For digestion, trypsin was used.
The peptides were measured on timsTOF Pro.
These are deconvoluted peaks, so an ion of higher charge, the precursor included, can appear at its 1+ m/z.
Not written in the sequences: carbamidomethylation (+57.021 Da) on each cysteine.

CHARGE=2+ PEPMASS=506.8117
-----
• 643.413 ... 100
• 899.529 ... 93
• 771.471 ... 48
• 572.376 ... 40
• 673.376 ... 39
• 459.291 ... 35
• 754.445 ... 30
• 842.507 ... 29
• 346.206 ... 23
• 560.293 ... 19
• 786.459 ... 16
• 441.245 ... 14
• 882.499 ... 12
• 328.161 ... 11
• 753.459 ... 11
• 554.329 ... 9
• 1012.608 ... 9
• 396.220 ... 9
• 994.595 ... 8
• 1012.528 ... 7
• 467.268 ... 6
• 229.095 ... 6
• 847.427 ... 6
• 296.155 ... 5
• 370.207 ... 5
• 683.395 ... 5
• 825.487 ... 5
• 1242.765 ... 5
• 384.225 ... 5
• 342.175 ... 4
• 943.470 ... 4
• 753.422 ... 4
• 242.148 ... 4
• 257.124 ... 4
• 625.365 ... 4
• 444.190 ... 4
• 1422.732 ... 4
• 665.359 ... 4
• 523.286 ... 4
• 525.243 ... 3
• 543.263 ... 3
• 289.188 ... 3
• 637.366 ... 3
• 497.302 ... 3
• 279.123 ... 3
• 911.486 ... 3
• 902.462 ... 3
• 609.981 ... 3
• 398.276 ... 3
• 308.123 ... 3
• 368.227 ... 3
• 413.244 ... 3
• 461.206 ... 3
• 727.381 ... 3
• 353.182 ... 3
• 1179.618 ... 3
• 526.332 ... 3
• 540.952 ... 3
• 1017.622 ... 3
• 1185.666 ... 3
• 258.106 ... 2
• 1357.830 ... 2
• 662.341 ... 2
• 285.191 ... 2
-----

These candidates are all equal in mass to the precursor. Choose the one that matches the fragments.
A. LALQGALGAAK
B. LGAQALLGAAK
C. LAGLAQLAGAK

LGAQALLGAAK, candidate B. Ion types: b and y; matched: 5 for A, 12 for B and 6 for C.

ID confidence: 99%
Labelled peaks: 643.413 [y7+]; 899.529 [y10+]; 771.471 [y8+]; 572.376 [y6+]; 459.291 [y5+]; 754.445 [y8-NH3+]; 842.507 [y9+]; 346.206 [y4+]; 441.245 [b5+]; 882.499 [y10-NH3+]; 328.161 [int(GAQA)]; 554.329 [b6+]; 1012.608 [precursor+]; 370.207 [b4+]; 825.487 [y9-NH3+]; 384.225 [int(AQAL)]; 242.148 [b3+]; 257.124 [int(GAQ)]; 289.188 [y3+]; 413.244 [y9-NH3++]; 353.182 [b4-NH3+]; 526.332 [a6+]